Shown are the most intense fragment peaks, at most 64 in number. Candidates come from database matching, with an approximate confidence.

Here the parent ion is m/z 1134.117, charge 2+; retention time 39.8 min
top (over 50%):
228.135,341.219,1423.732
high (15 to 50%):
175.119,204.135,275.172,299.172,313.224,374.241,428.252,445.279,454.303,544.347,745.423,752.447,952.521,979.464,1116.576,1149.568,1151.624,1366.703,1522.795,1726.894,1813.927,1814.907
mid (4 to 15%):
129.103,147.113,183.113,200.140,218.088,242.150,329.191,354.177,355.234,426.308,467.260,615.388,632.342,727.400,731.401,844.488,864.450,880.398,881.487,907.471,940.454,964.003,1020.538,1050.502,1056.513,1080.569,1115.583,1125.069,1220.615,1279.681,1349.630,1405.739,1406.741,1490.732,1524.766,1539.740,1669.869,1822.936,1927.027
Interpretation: GAVILSGFVGSQAQAEHAVAVAGK [almost certain]
Mods: none; Calculated monoisotopic mass: 2266.2070 Da; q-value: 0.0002; Measured neutral mass: 2266.219 Da
What each peak is:
m/z 228.135: b3
m/z 1423.732: y15
m/z 341.219: b4
m/z 275.172: y3
m/z 1813.927: y19
m/z 1522.795: y16
m/z 445.279: y5
m/z 313.224: a4
m/z 1726.894: y18
m/z 752.447: y8
m/z 1151.624: y12
m/z 1366.703: y14
m/z 428.252: y5-NH3
m/z 454.303: b5
m/z 299.172: internal AVAG
m/z 952.521: y10
m/z 745.423: b8
m/z 374.241: y4
m/z 204.135: y2
m/z 544.347: y6
m/z 1406.741: y15-H2O M+1
m/z 426.308: a5
m/z 615.388: y7
m/z 1080.569: y11
m/z 881.487: y9
m/z 1279.681: y13
m/z 907.471: y19²⁺
m/z 242.150: internal AVA
m/z 129.103: y1-H2O
m/z 1927.027: y20
m/z 1405.739: y15-H2O
m/z 964.003: y20²⁺
m/z 1669.869: y17
m/z 147.113: y1
m/z 864.450: y9-NH3
m/z 1822.936: b19
m/z 1020.538: y21²⁺
m/z 200.140: a3
m/z 844.488: b9

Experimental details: Peptides were produced with trypsin as the protease. Spectra were acquired on Q Exactive.